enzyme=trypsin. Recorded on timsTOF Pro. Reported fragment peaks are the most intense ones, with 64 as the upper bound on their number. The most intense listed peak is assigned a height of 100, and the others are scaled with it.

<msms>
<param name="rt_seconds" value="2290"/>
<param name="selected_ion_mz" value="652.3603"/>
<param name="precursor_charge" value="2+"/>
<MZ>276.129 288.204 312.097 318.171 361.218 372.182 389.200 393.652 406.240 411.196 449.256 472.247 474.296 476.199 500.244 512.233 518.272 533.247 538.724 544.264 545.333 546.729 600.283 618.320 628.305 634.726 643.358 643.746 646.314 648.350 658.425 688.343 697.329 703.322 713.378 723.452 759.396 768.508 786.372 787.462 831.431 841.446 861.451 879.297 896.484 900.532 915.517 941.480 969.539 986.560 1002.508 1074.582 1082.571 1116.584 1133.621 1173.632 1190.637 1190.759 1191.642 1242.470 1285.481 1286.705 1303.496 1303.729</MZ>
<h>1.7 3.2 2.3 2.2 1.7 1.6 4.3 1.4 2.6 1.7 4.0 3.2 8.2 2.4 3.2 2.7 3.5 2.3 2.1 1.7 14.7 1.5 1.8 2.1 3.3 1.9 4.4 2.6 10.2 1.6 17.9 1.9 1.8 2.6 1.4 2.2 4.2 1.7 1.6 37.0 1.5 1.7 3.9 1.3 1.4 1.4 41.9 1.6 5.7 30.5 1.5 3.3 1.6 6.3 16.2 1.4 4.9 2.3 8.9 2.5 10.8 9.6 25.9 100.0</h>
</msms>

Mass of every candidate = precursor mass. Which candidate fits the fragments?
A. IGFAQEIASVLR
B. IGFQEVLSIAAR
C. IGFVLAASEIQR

The answer is A.

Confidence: very high, 99%
Fragment ions:
y2	288.204
y8-H2O++	449.256
y4	474.296
b5-NH3	500.244
y5	545.333
a6	618.320
b6-H2O	628.305
p-H2O++	643.358
b6	646.314
y6	658.425
b7	759.396
y7	787.462
y8	915.517
y9-NH3	969.539
y9	986.560
y10-NH3	1116.584
y10	1133.621
y11-NH3	1173.632
y11	1190.637
p	1303.729